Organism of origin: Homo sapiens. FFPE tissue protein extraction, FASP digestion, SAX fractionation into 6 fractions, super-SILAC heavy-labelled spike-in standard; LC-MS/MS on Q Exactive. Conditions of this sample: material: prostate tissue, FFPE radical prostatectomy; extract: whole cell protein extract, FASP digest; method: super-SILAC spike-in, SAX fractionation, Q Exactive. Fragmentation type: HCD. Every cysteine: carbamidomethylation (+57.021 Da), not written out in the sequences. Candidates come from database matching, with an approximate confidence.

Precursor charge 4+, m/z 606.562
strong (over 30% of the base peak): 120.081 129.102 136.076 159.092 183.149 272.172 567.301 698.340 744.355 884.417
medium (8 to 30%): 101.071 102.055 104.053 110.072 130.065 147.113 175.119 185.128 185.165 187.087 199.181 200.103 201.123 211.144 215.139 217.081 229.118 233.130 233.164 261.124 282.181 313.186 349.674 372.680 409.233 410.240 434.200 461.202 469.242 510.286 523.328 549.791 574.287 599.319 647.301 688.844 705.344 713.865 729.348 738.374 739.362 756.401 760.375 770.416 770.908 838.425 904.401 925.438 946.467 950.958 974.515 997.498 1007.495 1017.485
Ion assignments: imm(Q) (101.071) | imm(E) (102.055) | imm(M) (104.053) | imm(H) (110.072) | imm(Y) (136.076) | imm(W) (159.092) | y1 (175.119) | a2 (183.149) | int(LA) (185.128) | int(AQ) (200.103) | b2 (211.144) | int(PY-CO) (233.130) | int(PY) (261.124) | y2 (272.172) | b3 (282.181) | int(LAQ) (313.186) | y6^2+ (349.674) | y3 (409.233) | b4 (410.240) | y7-NH3^2+ (434.200) | int(PYAE) (461.202) | y4 (510.286) | b5 (523.328) | y5 (567.301) | int(PYAEL) (574.287) | y6 (698.340) | b13-NH3^2+ (705.344) | b13^2+ (713.865) | y12^2+ (729.348) | y19^3+ (738.374) | b14^2+ (770.416) | b8 (838.425) | y7 (884.417) | y16^2+ (950.958) | y8 (997.498) | y17^2+ (1007.495)
Peptide candidates: {"PLAQIAEDKPYAELWMGTHPR": "firm"}
Theoretical neutral mass: 2422.2104 Da; Intensity explained: 65%; Bonds covered: 14 of 20; Observed mass: 2422.219 Da; Stretches of unproven order: P1-L2, A6-D8, P10-E13